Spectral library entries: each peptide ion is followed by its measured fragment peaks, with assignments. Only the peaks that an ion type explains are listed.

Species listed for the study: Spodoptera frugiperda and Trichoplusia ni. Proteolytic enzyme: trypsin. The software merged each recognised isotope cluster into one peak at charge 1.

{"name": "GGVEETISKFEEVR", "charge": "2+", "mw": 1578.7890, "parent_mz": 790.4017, "peaks": [[175.120,6,"y1+"],[214.118,13,"b3+"],[274.188,15,"y2+"],[343.159,5,"b4+"],[403.230,3,"y3+"],[679.342,18,"y5+"],[683.856,5,"y11++"],[781.398,7,"precursor-H2O++"],[807.433,15,"y6+"],[894.472,69,"y7+"],[1007.541,38,"y8+"],[1108.609,26,"y9+"],[1177.571,7,"b11+"],[1219.652,5,"y10-H2O+"],[1237.637,23,"y10+"],[1366.692,7,"y11+"],[1579.790,100,"precursor+"]]}
Estimated confidence: 0.99

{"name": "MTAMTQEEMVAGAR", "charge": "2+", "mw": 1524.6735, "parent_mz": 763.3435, "peaks": [[175.119,5,"y1+"],[205.099,8,"a2+"],[215.085,31,"b2-H2O+"],[233.095,9,"b2+"],[246.157,6,"y2+"],[286.122,46,"b3-H2O+"],[303.178,6,"y3+"],[304.132,33,"b3+"],[374.216,24,"y4+"],[473.290,7,"y5+"],[604.322,21,"y6+"],[733.367,37,"y7+"],[862.414,44,"y8+"],[973.450,10,"y9-NH3+"],[990.466,45,"y9+"],[1091.512,100,"y10+"],[1222.552,46,"y11+"],[1293.596,29,"y12+"]]}
Estimated confidence: 0.99

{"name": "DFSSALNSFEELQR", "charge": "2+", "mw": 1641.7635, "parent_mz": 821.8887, "peaks": [[120.081,6,"immonium F"],[159.076,2,"internal SA"],[175.119,9,"y1+"],[215.140,2,"internal EL-CO"],[228.098,8,"internal SSA-H2O"],[228.134,1,"internal LN"],[235.108,42,"a2+"],[242.150,4,"internal LQ"],[243.134,2,"internal EL"],[246.109,4,"internal SSA"],[263.103,23,"b2+"],[286.149,3,"y2-NH3+"],[303.178,7,"y2+"],[332.124,10,"b3-H2O+"],[350.135,8,"b3+"],[416.262,9,"y3+"],[419.157,6,"b4-H2O+"],[490.193,13,"b5-H2O+"],[508.202,5,"b5+"],[545.304,14,"y4+"],[674.345,14,"y5+"],[908.448,46,"y7+"],[1004.478,4,"y8-H2O+"],[1005.466,22,"y8-NH3+"],[1022.492,100,"y8+"],[1135.575,66,"y9+"],[1189.584,4,"y10-NH3+"],[1206.612,33,"y10+"],[1293.644,25,"y11+"],[1363.660,4,"y12-NH3+"],[1380.675,22,"y12+"]]}
Estimated confidence: 0.99